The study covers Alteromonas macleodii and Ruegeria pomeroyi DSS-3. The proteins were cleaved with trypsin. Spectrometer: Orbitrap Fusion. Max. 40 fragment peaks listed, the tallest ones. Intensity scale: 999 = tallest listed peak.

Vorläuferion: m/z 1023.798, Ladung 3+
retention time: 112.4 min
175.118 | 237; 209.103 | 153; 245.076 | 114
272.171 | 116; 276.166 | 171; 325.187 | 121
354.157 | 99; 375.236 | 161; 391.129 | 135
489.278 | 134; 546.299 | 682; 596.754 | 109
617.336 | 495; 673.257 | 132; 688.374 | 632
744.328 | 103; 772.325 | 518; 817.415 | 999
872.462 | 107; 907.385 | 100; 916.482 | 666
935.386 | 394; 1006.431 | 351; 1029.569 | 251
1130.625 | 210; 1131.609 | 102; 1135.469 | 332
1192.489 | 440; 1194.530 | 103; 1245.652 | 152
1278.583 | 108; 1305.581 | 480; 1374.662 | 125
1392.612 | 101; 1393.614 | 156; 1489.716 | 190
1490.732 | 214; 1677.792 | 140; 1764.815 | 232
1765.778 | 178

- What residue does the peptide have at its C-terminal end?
  That is arginine (R).

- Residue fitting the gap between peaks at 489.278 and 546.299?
  For a gap of 57.021, the match is glycine (G), with residue mass 57.021.

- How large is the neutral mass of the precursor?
  3068.372 Da, where the mass equals 3 times (m/z − 1.00728).

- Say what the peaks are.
    175.12 y1 +R
  276.17 y2 +T
  375.24 y3 +V
  489.28 y4 +N
  546.30 y5 +G
  617.34 y6 +A
  688.37 y7 +A
  817.42 y8 +E
  916.48 y9 +V
  1029.57 y10 +L
  1130.63 y11 +T
  1245.65 y12 +D
  1489.72 y14 +DE
  1677.79 y16 +GM
  1764.82 y17 +S
  209.10 b2 +HA
  673.26 b6
  772.33 b7 +V
  935.39 b8 +Y
  1006.43 b9 +A
  1135.47 b10 +E
  1192.49 b11 +G
  596.75 b11^2
  1305.58 b12 +I
  1392.61 b13 +S
  354.16 b3-H2O
  744.33 a7
  245.08 int(ED)
  391.13 int(SGMD)
  1393.61 b13 M+1
  1490.73 y14 M+1

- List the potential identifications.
  HAYGEDVYAEGISGMDEDTLVEAAGNVTR (prob. 99%)

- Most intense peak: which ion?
  That peak, m/z 817.415, is y8: the last 8 residues (EAAGNVTR), charge 1+.

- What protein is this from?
  DNA-directed RNA polymerase subunit beta (rpoB, Q5LMQ5, Ruegeria pomeroyi), residues 1182 to 1210.